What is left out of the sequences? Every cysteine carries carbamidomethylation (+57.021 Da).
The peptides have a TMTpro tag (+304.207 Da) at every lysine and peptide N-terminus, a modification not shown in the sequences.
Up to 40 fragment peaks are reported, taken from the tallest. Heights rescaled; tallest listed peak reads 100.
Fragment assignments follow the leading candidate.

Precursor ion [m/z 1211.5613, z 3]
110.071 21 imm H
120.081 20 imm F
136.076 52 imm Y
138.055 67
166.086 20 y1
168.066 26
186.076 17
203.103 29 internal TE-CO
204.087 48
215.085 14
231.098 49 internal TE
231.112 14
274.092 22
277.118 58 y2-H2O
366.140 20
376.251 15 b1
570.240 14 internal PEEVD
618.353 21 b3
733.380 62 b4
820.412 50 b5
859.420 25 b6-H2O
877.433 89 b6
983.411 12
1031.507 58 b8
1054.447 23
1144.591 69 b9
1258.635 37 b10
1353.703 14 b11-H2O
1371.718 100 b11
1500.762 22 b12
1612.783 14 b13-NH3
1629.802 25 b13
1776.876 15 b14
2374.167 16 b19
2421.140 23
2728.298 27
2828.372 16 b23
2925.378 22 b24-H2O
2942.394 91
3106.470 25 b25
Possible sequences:
#1 ANQDSGPGLNLEEFIAFEHPEEVDYMTEF - confident, 99%
Share of listed intensity explained: 70%
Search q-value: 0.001
From protein: Reticulocalbin-2 (Rcn2, Q62703)
Location: 164-192
Neutral mass: 3631.662 Da
Residues whose order the peaks leave open: N2-Q3, P7-G8, I15-H19, P20-V23, D24-Y25, M26-E28

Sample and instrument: The sample is from Rattus norvegicus. Sample details: material: hippocampus; time: young adult (8 weeks old at start); tmt mix: ethanol gavage and water gavage rats; fraction: 14. Digestion was done with trypsin. The instrument was Q Exactive HF.